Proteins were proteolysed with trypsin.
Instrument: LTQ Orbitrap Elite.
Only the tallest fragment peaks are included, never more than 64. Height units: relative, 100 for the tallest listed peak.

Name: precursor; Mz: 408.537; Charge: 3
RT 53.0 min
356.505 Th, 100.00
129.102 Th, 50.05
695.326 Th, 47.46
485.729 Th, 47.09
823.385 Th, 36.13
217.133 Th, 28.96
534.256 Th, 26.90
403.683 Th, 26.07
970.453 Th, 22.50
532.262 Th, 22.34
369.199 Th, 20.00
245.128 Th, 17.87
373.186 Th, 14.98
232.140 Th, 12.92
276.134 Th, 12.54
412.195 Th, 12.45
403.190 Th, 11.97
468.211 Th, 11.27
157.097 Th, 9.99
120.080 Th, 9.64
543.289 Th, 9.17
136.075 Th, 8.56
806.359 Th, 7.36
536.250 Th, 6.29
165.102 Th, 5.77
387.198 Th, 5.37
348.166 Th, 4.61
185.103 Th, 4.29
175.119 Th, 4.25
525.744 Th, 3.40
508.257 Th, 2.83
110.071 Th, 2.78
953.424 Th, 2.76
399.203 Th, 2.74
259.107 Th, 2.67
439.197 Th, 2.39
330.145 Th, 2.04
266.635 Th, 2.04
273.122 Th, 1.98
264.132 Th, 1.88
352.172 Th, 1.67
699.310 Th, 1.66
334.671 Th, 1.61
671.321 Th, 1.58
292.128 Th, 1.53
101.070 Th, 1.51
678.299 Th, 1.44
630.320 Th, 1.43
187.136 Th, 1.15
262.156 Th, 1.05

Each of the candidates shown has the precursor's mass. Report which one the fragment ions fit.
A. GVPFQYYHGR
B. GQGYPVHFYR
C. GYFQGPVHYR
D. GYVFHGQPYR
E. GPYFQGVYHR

Answer: A

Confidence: high
Fragment assignments: 101.07 -> immonium Q, 110.07 -> immonium H, 120.08 -> immonium F, 129.10 -> a2, 136.08 -> immonium Y, 157.10 -> b2, 175.12 -> y1, 185.10 -> y3(2+), 217.13 -> int PF-CO, 232.14 -> y2, 245.13 -> int PF, 264.13 -> int QY-CO, 266.64 -> y4(2+), 276.13 -> int FQ, 292.13 -> int QY, 348.17 -> y5(2+), 352.17 -> y3-NH3, 356.51 -> y8(3+), 369.20 -> y3, 373.19 -> int PFQ, 403.68 -> y6-NH3(2+), 412.20 -> y6(2+), 439.20 -> int FQY, 485.73 -> y7(2+), 525.74 -> y8-NH3(2+), 532.26 -> y4, 534.26 -> y8(2+), 536.25 -> int PFQY, 678.30 -> y5-NH3, 695.33 -> y5, 699.31 -> int PFQYY, 806.36 -> y6-NH3, 823.39 -> y6, 953.42 -> y7-NH3, 970.45 -> y7